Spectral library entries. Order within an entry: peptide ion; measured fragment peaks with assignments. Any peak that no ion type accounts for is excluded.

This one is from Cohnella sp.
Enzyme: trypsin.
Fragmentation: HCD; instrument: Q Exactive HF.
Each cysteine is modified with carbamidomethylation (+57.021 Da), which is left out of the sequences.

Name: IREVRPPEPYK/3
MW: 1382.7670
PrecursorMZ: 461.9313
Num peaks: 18
102.056 6 immonium E
129.103 74 y1-H2O
130.087 48 y1-NH3
136.076 29 immonium Y
147.113 54 y1
253.166 6 b2-NH3
310.178 8 y2
327.707 13 b5(2+)
365.694 5 y6(2+)
376.234 4 b6(2+)
399.235 9 b3
407.229 18 y3
456.257 6 precursor-NH3(3+)
489.281 100 b8(2+)
537.807 27 b9(2+)
619.339 76 b10(2+)
730.377 8 y6
960.527 5 b8-NH3
Assignment confidence: 99%

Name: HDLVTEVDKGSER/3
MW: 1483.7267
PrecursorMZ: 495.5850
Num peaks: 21
102.056 32 immonium E
110.072 100 immonium H
175.120 35 y1
253.093 26 b2
288.660 17 y5(2+)
346.176 14 y6(2+)
366.180 12 b3
395.708 19 y7(2+)
448.217 55 y4
465.247 15 b4
489.585 18 precursor-H2O(3+)
510.756 15 y9(2+)
548.286 16 b5-H2O
576.312 27 y5
667.346 15 a6
674.347 17 y12(2+)
677.331 21 b6-H2O
691.348 49 y6
695.339 81 b6
790.406 12 y7
1020.490 10 y9
Assignment confidence: 99%

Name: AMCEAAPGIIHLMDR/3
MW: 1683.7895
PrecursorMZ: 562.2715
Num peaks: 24
104.053 11 immonium M
110.072 9 immonium H
133.043 44 immonium C(cam)
175.091 56 a2
175.119 24 y1
203.086 18 b2
226.119 10 APG internal
268.166 12 PGI internal
336.169 8 y5(2+)
361.118 41 CEA internal
363.116 12 b3
421.189 9 y3
432.156 18 CEAA internal
494.911 12 y13(3+)
526.291 100 y9(2+)
534.272 14 y4
597.330 11 y11(2+)
661.850 7 y12(2+)
671.330 25 y5
741.862 6 y13(2+)
784.415 18 y6
880.471 20 y7-NH3
954.520 6 y8
1051.575 39 y9
Assignment confidence: 99%